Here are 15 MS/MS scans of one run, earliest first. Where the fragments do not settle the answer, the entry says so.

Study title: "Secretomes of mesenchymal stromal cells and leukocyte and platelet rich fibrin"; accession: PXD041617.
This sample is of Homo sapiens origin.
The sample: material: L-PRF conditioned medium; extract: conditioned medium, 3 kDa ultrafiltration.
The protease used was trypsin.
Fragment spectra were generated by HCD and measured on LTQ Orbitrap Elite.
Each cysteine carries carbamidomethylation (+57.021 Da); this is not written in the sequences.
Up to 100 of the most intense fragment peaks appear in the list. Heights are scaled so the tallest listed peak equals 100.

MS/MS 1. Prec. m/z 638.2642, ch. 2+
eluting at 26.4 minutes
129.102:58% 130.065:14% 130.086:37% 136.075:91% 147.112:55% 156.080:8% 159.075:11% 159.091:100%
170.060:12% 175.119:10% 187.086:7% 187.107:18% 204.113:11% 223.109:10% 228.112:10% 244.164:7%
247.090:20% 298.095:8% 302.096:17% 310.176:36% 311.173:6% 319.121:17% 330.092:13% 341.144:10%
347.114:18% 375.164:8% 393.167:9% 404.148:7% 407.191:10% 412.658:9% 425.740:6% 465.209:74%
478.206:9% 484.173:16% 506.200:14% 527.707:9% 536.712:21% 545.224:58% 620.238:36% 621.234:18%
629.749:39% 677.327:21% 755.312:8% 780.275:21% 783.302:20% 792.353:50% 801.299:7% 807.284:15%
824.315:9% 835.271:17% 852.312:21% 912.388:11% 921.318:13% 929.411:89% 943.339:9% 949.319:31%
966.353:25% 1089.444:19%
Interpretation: WCHDN[Ammonia-loss]GVNYK
Match probability: 50%
Could also be: WCHDNGVN[Ammonia-loss]YK (20%)
Assigned peaks (top candidate): y1 +K 147.112; y2 +Y 310.176; y6 677.327; y7 +D 792.353; y8 +H 929.411; y8^2 465.209; y9 +C 1089.444; y9^2 545.224; b2 +WC 347.114; b3 +H 484.173; b7 852.312; b8 +N 966.353; y1-H2O 129.102; y1-NH3 130.086; y3-NH3 407.191; y8-NH3 912.388; y9-NH3^2 536.712; b8-NH3 949.319; a2 319.121; a7 824.315; parent-NH3^2 629.749; int. CH 298.095; Y immonium 136.075; W immonium 159.091

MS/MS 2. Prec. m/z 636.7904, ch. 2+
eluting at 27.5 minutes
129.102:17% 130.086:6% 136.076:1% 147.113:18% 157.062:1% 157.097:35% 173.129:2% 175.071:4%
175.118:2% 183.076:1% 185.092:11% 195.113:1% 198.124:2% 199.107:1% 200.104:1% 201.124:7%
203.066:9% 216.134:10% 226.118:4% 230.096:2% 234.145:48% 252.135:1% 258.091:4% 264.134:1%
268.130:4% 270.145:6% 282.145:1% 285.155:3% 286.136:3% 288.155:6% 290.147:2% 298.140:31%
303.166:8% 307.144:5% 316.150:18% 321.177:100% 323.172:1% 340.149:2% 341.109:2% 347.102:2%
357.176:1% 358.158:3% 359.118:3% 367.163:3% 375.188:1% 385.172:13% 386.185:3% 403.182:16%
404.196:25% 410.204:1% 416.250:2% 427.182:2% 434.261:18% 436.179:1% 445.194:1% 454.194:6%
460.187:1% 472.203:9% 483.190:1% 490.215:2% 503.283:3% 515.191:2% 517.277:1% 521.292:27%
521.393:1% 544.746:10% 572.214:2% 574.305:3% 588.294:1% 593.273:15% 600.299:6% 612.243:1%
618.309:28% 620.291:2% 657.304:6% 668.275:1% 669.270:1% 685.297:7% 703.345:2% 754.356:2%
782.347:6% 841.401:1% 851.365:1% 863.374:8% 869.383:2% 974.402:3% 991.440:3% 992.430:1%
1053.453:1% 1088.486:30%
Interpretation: SPPQCEGLPCK
Match probability: 99%
Could also be: none
Assigned peaks: y1 +K 147.113; y2 +C 307.144; y3 +P 404.196; y4 +L 517.277; y5 +G 574.305; y6 +E 703.345; y7 +C 863.374; y8 +Q 991.440; y9 +P 1088.486; y9^2 544.746; y10^2 +P 593.273; b2 +SP 185.092; b3 +P 282.145; b4 +Q 410.204; b8 869.383; y1-H2O 129.102; y1-NH3 130.086; y3-H2O 386.185; y8-NH3 974.402; b3-H2O 264.134; b8-H2O 851.365; a2 157.097; int. PPQ 323.172; int. CEG 347.102; int. CEGL 460.187; int. PQCE 515.191; int. PQCEG 572.214; int. PPQCE 612.243; int. PPQCEG 669.270; int. PQCEGL 685.297

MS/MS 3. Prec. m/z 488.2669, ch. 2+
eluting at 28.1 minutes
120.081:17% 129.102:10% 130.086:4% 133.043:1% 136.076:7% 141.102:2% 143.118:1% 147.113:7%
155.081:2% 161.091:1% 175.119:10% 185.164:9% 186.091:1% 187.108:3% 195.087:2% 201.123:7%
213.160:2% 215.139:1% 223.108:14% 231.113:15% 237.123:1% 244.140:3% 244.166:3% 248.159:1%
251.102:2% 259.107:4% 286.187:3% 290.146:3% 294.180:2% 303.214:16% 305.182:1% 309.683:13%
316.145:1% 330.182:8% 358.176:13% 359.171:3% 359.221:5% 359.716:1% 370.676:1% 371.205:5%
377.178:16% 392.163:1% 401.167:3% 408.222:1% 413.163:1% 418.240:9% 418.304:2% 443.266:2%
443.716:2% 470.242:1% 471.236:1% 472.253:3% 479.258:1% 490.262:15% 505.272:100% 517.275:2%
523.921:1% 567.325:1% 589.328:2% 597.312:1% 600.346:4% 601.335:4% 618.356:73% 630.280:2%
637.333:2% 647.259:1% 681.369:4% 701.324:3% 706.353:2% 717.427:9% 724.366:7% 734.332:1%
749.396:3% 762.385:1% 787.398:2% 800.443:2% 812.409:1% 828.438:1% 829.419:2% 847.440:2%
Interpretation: [Glu->pyro-Glu]-EFVISDRK
Match probability: 75%
Could also be: none
Assigned peaks: y1 +K 147.113; y2 +R 303.214; y3 +D 418.240; y4 +S 505.272; y5 +I 618.356; y5^2 309.683; y6 +V 717.427; b2 +[Glu->pyro-Glu]-EF 259.107; b3 +V 358.176; b7 829.419; y1-H2O 129.102; y1-NH3 130.086; y2-NH3 286.187; y5-H2O 600.346; y5-NH3 601.335; a2 231.113; a3 330.182; parent-H2O^2 479.258; int. VI-CO 185.164; int. IS 201.123; int. VI 213.160; int. ISDR 472.253; F immonium 120.081

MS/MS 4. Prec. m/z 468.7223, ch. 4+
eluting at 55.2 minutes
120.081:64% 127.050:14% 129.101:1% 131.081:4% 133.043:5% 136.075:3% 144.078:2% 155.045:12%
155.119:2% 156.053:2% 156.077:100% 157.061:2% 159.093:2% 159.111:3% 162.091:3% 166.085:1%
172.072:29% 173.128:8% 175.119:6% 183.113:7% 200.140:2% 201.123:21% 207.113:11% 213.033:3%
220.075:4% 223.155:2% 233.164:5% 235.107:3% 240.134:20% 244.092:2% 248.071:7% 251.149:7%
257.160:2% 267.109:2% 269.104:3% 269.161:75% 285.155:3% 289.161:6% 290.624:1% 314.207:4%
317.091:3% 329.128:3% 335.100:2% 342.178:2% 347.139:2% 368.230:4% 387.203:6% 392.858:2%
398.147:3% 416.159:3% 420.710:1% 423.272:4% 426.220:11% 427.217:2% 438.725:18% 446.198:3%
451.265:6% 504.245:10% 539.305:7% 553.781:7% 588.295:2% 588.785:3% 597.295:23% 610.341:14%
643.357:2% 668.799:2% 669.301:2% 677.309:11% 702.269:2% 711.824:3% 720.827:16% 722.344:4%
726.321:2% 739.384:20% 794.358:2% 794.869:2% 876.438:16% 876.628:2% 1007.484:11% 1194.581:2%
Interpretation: GNIFSCSVMHEALHNR
Match probability: 99%
Could also be: none
Assigned peaks: y1 +R 175.119; y2 +N 289.161; y3 +H 426.220; y4 +L 539.305; y5 +A 610.341; y6 +E 739.384; y7 +H 876.438; y7^2 438.725; y8 +M 1007.484; y8^2 504.245; y9^2 +V 553.781; y10^2 +S 597.295; y11^2 +C 677.309; y12^2 +S 720.827; y13^2 +F 794.358; b2 +GN 172.072; b3 +I 285.155; y10-H2O^2 588.295; y10-NH3^2 588.785; y11-NH3^2 668.799; y12-H2O^2 711.824; b2-NH3 155.045; a2 144.078; a3 257.160; int. FS-CO 207.113; int. SC-CO 220.075; int. LH-CO 223.155; int. FS 235.107; int. SC 248.071; int. LH 251.149; int. HE 267.109; int. MH 269.104; int. SCS-H2O 317.091; int. CSV-H2O 329.128; int. SCS 335.100; int. CSV 347.139; int. MHE 398.147; F immonium 120.081; C(cam) immonium 133.043; y11-NH3^2 M+1 669.301

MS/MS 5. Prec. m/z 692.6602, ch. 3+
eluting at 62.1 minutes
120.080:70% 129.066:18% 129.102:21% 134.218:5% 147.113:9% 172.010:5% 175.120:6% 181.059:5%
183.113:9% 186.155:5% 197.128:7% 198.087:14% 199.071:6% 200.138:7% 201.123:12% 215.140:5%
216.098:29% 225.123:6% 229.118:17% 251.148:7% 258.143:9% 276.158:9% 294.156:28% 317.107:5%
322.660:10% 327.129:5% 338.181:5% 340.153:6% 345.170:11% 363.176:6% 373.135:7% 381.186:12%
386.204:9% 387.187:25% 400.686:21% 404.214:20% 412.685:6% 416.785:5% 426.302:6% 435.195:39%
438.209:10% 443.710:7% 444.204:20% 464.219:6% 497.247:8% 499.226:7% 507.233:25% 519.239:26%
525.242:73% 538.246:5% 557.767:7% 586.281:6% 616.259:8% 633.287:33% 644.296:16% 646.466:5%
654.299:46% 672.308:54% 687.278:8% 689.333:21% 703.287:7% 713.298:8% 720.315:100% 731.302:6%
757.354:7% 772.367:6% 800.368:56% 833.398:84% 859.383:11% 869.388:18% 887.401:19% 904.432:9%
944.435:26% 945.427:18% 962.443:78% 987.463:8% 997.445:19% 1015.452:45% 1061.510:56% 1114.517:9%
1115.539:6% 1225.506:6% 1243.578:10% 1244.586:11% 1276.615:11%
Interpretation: [Carbamyl]-IHSGSFQSQVELSNDQEK
Match probability: 85%
Could also be: none
Assigned peaks: y1 +K 147.113; y2 +E 276.158; y3 +Q 404.214; y4 +D 519.239; y5 +N 633.287; y6 +S 720.315; y7 +L 833.398; y8 +E 962.443; y9 +V 1061.510; b2 +[Carbamyl]-IH 294.156; b3 +S 381.186; b4 +G 438.209; b5 +S 525.242; b6 +F 672.308; b7 +Q 800.368; b7^2 400.686; b8 +S 887.401; b8^2 444.204; b9 +Q 1015.452; b10 +V 1114.517; b10^2 557.767; b11 +E 1243.578; y2-H2O 258.143; y3-H2O 386.204; y3-NH3 387.187; y5-NH3 616.259; y6-NH3 703.287; y8-H2O 944.435; y10-H2O^2 586.281; b3-H2O 363.176; b5-H2O 507.233; b6-H2O 654.299; b8-H2O 869.388; b8-H2O^2 435.195; b9-H2O 997.445; b9-H2O^2 499.226; a1 129.102; a5 497.247; a9 987.463; int. LS-H2O 183.113; int. QS-H2O 198.087; int. LS 201.123; int. QS 216.098; int. VE 229.118; int. SND 317.107; int. DQE 373.135; F immonium 120.080; b11 M+1 1244.586

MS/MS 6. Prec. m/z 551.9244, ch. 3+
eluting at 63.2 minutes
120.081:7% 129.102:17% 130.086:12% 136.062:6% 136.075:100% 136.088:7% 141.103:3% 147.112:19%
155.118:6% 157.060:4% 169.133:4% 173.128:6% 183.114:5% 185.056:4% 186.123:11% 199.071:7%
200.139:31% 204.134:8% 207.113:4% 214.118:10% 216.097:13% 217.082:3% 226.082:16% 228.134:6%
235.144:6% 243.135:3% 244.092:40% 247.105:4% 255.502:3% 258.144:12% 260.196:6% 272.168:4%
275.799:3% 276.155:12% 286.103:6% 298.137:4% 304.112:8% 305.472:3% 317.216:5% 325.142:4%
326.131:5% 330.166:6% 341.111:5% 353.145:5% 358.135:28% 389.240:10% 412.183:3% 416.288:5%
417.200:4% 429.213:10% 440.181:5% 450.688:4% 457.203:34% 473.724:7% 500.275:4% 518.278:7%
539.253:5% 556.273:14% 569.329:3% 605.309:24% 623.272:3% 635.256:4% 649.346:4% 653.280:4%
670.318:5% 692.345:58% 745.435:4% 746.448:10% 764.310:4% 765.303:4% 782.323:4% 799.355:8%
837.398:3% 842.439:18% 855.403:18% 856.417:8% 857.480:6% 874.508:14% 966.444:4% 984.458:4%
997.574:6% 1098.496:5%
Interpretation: NENVVNEYSSELEK
Match probability: 99%
Could also be: none
Assigned peaks: y1 +K 147.112; y2 +E 276.155; y3 +L 389.240; y4 +E 518.278; y5 +S 605.309; y6 +S 692.345; y7 +Y 855.403; y8 +E 984.458; y9 +N 1098.496; b2 +NE 244.092; b3 +N 358.135; b4 +V 457.203; b5 +V 556.273; b6 +N 670.318; b7 +E 799.355; y1-H2O 129.102; y1-NH3 130.086; y2-H2O 258.144; y4-H2O 500.275; y7-H2O 837.398; y8-H2O 966.444; b2-H2O 226.082; b3-NH3 341.111; b4-NH3 440.181; b5-NH3 539.253; b6-NH3 653.280; b7-NH3 782.323; a2 216.097; int. NV-CO 186.123; int. SE-H2O 199.071; int. NV 214.118; int. SE 217.082; int. EL 243.135; int. SSE-H2O 286.103; int. SSE 304.112; int. SEL 330.166; int. SSEL 417.200; Y immonium 136.075

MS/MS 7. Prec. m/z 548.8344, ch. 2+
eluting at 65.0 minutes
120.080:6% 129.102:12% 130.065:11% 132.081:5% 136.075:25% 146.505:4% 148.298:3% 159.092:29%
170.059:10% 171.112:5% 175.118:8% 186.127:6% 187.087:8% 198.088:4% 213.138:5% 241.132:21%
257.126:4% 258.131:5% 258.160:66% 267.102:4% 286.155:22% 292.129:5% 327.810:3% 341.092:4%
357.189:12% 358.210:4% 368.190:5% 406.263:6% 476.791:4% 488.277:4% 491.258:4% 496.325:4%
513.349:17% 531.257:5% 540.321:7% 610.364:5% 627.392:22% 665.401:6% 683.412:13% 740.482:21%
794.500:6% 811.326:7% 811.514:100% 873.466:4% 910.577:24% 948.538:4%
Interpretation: WVALNPLRK
Match probability: 99%
Could also be: none
Assigned peaks: y4 513.349; y5 +N 627.392; y6 +L 740.482; y7 +A 811.514; y7^2 406.263; y8 +V 910.577; b2 +WV 286.155; b3 +A 357.189; y1-H2O 129.102; y4-NH3 496.325; y5-NH3 610.364; y7-NH3 794.500; a2 258.160; parent-NH3^2 540.321; int. VA 171.112; W immonium 159.092

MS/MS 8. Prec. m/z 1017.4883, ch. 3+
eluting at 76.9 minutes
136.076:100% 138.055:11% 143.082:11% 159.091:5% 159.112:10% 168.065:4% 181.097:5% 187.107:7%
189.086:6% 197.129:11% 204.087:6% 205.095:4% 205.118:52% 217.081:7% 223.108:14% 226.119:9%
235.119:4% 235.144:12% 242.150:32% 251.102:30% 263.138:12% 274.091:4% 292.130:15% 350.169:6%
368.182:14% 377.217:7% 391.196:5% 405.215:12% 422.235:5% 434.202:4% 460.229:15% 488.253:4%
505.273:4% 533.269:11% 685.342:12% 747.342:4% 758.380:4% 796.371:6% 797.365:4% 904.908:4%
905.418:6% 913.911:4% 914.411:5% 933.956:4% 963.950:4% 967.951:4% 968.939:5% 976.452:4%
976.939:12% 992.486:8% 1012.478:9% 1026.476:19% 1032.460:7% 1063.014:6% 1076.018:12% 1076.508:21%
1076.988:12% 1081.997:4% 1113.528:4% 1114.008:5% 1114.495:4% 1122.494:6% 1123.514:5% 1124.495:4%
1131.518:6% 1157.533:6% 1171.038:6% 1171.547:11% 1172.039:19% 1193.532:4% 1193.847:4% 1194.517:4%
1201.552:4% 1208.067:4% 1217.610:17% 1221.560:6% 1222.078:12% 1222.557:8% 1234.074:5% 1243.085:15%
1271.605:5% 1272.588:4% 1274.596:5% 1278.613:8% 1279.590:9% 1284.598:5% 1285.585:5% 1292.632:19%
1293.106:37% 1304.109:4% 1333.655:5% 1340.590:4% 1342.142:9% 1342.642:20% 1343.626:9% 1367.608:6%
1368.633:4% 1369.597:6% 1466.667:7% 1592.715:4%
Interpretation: AAVYQPQPHPQPPPYGHCVTDSGVVYSV
Match probability: 90%
Could also be: none
Assigned peaks: y2 +SV 205.118; y3 +Y 368.182; b2 +AA 143.082; b3 +V 242.150; b4 +Y 405.215; b5 +Q 533.269; b7 +PQ 758.380; b9 +PH 992.486; b11 +PQ 1217.610; b19^2 1063.014; b20^2 +T 1113.528; b21^2 +D 1171.038; b23^2 +SG 1243.085; b25^2 +VV 1342.142; y2-H2O 187.107; y3-H2O 350.169; b23-H2O^2 1234.074; a4 377.217; int. VYQ 391.196; int. PQPH 460.229; int. VYQP 488.253; int. PQPHPQ 685.342; Y immonium 136.076; b21^2 M+1 1171.547; b21^2 M+2 1172.039; b25^2 M+1 1342.642

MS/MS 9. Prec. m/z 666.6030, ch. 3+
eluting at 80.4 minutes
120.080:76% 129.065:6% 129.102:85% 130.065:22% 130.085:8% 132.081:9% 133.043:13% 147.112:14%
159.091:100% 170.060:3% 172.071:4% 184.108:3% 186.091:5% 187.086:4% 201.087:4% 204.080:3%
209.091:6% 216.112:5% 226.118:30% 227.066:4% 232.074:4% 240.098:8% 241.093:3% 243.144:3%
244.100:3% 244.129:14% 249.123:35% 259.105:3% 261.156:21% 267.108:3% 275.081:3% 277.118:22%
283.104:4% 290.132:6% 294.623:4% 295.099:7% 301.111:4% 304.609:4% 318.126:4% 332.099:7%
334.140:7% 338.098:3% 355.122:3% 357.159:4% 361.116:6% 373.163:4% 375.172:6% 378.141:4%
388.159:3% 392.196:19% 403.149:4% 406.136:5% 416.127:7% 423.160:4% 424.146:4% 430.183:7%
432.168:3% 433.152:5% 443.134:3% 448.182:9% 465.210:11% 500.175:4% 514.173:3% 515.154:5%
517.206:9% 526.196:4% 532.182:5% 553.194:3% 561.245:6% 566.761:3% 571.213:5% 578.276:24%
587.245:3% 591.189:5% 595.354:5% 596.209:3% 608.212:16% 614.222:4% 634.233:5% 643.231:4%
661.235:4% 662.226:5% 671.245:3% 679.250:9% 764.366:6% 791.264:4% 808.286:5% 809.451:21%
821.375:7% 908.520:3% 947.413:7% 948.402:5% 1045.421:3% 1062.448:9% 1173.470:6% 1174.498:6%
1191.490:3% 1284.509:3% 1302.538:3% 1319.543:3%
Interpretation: FEGNCAEQDGS[Dehydrated]GWWMNK
Match probability: 75%
Could also be: FEGNCAEQD[Dehydrated]GSGWWMNK (15%)
Assigned peaks (top candidate): y1 +K 147.112; y2 +N 261.156; y3 +M 392.196; y4 +W 578.276; y6 +GW 821.375; y8 +GS[Dehydrated] 947.413; y9 +D 1062.448; y11 +EQ 1319.543; b2 +FE 277.118; b3 +G 334.140; b4 +N 448.182; b5 +C 608.212; b6 +A 679.250; b7 +E 808.286; y1-H2O 129.102; y1-NH3 130.085; y2-H2O 243.144; y2-NH3 244.129; y3-NH3 375.172; y4-NH3 561.245; y8-H2O^2 465.210; y9-NH3 1045.421; y10-NH3 1173.470; y10-NH3^2 587.245; b2-H2O 259.105; b5-NH3 591.189; b6-H2O 661.235; b6-NH3 662.226; b7-NH3 791.264; a2 249.123; int. GN 172.071; int. AE 201.087; int. CA-CO 204.080; int. CA 232.074; int. NC 275.081; int. EGN-H2O 283.104; int. WM-CO 290.132; int. EGN 301.111; int. WM 318.126; int. GNC 332.099; int. CAE 361.116; int. WW 373.163; int. WMN 432.168; F immonium 120.080; C(cam) immonium 133.043; W immonium 159.091

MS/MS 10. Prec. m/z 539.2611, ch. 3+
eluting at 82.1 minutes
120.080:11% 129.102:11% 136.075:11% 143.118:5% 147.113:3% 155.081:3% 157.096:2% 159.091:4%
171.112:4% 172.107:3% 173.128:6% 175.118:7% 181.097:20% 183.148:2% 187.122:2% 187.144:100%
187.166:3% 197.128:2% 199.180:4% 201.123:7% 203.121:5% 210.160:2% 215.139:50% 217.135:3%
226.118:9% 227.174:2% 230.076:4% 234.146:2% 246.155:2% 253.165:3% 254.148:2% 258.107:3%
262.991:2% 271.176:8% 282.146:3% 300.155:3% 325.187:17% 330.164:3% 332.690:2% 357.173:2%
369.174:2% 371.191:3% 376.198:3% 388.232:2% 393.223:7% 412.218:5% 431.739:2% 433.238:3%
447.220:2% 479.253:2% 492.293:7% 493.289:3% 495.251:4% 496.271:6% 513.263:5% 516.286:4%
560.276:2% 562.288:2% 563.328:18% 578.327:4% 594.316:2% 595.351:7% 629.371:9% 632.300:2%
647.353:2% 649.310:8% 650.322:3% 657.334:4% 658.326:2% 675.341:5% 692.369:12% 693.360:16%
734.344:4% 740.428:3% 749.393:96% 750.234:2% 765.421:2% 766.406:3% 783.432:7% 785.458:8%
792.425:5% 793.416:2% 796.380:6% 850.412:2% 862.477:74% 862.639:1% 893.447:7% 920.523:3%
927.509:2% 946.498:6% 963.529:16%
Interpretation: MVTVEYPFSEAQSK
Match probability: 85%
Could also be: none
Assigned peaks: y1 +K 147.113; y2 +S 234.146; y4 +AQ 433.238; y5 +E 562.288; y6 +S 649.310; y7 +F 796.380; y8 +P 893.447; y8^2 447.220; b5 560.276; y1-H2O 129.102; y6-NH3 632.300; y13-NH3^2 734.344; a2 203.121; F immonium 120.080; Y immonium 136.075

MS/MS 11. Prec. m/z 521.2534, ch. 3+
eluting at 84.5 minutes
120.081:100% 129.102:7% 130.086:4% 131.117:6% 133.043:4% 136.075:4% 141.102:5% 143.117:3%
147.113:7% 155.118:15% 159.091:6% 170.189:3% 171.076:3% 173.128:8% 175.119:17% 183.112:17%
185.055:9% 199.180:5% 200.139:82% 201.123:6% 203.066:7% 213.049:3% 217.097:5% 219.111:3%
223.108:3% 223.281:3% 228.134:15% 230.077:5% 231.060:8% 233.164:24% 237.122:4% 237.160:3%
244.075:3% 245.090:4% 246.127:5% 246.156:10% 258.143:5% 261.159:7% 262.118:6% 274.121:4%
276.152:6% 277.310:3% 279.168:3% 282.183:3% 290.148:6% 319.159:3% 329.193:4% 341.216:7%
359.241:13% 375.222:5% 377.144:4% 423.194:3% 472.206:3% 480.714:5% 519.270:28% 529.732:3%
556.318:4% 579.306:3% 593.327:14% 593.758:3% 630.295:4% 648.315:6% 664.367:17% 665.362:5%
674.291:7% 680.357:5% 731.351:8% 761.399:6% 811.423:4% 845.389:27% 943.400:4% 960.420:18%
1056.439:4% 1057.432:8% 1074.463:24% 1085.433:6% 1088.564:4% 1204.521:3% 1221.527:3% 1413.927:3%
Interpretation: NLLFNDNT[Dehydrated]ECLAR
Match probability: 85%
Could also be: none
Assigned peaks: y1 +R 175.119; y2 +A 246.156; y3 +L 359.241; y4 +C 519.270; y5 +E 648.315; y6 +T[Dehydrated] 731.351; y7 +N 845.389; y8 +D 960.420; y8^2 480.714; y9 +N 1074.463; y10 +F 1221.527; b2 +NL 228.134; b3 +L 341.216; y8-NH3 943.400; y9-NH3 1057.432; a2 200.139; int. ND 230.077; int. LF-CO 233.164; int. CL-CO 246.127; int. LF 261.159; int. FN 262.118; int. CL 274.121; int. FND 377.144; F immonium 120.081; C(cam) immonium 133.043

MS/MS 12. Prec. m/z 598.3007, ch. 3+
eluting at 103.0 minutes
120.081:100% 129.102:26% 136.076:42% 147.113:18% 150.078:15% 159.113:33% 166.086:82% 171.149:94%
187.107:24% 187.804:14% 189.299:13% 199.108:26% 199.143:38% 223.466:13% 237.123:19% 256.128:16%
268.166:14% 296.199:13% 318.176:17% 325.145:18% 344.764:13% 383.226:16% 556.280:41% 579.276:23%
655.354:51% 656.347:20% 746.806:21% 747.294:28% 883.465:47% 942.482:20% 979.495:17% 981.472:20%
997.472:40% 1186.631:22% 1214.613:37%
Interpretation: SRPSQVLDSPFPTGSAF
Match probability: 90%
Could also be: none
Assigned peaks: y1 +F 166.086; y2 +A 237.123; y6 579.276; b5 556.280; b6 +V 655.354; b8 +LD 883.465; b11 +SPF 1214.613; b12^2 +P 656.347; int. PT 199.108; int. PTG 256.128; F immonium 120.081

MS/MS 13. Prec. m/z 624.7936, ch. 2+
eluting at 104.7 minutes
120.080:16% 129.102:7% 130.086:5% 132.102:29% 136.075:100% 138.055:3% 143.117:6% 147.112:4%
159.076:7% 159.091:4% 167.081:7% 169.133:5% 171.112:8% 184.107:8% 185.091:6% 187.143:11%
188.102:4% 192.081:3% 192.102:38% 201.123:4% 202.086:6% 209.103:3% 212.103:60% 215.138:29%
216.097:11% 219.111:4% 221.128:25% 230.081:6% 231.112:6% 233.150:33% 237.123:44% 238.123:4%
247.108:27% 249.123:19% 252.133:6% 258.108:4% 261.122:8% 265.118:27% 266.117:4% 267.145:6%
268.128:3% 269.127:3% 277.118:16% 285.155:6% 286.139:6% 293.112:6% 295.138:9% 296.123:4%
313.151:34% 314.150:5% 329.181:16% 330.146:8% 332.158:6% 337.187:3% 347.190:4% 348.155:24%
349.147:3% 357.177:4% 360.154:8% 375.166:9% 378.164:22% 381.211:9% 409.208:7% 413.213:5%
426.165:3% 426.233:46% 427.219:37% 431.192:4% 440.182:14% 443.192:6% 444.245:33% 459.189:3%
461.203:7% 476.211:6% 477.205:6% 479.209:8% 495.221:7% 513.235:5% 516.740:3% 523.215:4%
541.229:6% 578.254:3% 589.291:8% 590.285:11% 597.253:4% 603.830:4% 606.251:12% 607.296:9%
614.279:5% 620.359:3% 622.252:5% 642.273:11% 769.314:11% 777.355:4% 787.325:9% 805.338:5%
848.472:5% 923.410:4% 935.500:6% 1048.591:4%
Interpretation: YTTFEYPNTI
Match probability: 99%
Could also be: none
Assigned peaks: y1 +I 132.102; y2 +T 233.150; y3 +N 347.190; y4 +P 444.245; b2 +YT 265.118; b4 +TF 513.235; b5 +E 642.273; b6 +Y 805.338; y2-H2O 215.138; y3-H2O 329.181; y4-H2O 426.233; y4-NH3 427.219; y5-H2O 589.291; y5-NH3 590.285; b2-H2O 247.108; b3-H2O 348.155; b4-H2O 495.221; b6-H2O 787.325; a2 237.123; a5 614.279; int. PN-CO 184.107; int. NT-CO 188.102; int. PN 212.103; int. NT 216.097; int. TF-CO 221.128; int. TF-H2O 231.112; int. TF 249.123; int. YP 261.122; int. FE 277.118; int. EY 293.112; int. PNT-H2O 295.138; int. PNT 313.151; int. TFE-H2O 360.154; int. YPN 375.166; int. TFE 378.164; int. FEY 440.182; int. YPNT 476.211; int. TFEY 541.229; F immonium 120.080; Y immonium 136.075

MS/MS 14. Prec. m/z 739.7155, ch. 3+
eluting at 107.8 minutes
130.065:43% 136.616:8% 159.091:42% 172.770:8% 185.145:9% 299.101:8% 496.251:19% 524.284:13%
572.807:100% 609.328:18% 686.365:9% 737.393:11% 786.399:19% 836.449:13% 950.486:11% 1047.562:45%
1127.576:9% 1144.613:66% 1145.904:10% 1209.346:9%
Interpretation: TPTSLSAQWTPPNVQLTGYR
Match probability: 90%
Could also be: none
Assigned peaks: y4 496.251; y5 +L 609.328; y6 +Q 737.393; y7 +V 836.449; y8 +N 950.486; y9 +P 1047.562; y9^2 524.284; y10 +P 1144.613; y10^2 572.807; b8 786.399; y10-NH3 1127.576; W immonium 159.091

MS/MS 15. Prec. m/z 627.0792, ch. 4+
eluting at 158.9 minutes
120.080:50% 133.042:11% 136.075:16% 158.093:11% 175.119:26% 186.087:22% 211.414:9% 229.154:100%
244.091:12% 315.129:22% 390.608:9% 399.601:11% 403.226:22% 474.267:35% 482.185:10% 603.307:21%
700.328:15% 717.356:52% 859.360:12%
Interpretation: ANELSVDEAALHAAVIAINEAIDR
Match probability: 90%
Could also be: none
Assigned peaks: y1 +R 175.119; y3 +ID 403.226; y4 +A 474.267; y5 +E 603.307; y6 +N 717.356; b2 +AN 186.087; b3 +E 315.129; y6-NH3 700.328; a2 158.093; int. NE 244.091